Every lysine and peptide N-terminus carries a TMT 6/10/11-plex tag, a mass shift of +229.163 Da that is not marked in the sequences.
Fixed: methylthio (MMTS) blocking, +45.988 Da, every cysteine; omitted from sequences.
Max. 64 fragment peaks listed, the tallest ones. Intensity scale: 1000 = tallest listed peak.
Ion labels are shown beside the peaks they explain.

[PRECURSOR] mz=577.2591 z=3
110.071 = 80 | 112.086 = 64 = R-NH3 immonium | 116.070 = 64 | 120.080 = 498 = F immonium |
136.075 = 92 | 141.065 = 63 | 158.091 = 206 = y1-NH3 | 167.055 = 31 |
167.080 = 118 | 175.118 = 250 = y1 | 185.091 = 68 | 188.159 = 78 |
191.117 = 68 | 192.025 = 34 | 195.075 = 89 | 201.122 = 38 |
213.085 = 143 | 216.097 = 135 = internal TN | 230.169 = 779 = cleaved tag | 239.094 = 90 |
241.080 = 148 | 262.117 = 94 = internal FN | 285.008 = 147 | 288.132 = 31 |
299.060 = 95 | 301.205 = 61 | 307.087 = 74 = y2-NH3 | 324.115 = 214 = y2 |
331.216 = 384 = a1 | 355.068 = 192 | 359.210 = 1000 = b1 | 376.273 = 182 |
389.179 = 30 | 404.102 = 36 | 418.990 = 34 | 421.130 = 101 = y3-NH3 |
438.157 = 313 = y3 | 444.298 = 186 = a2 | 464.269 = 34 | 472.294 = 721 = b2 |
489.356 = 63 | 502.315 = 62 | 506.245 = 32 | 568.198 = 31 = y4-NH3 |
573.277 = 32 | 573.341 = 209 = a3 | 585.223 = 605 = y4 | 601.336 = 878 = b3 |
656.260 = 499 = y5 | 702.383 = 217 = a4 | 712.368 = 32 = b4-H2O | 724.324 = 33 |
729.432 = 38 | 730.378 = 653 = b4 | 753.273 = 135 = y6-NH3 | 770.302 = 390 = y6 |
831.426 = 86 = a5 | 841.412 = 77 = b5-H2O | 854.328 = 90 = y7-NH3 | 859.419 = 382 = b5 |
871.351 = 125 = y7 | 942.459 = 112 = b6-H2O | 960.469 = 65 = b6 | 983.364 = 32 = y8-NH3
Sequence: ELEEETNAFNCR
Estimated confidence: near certain, 99%
Modified residues: only the fixed ones
Monoisotopic mass: 1728.7650 Da
Error: -5.5 ppm
Intensity explained: 81%
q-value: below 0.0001
Precursor neutral mass: 1728.755 Da

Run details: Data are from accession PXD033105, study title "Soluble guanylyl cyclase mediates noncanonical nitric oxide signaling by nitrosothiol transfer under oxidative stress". Species listed for the study: Mus musculus and Rattus norvegicus. The enzyme used for digestion was trypsin. The instrument used was Q Exactive HF.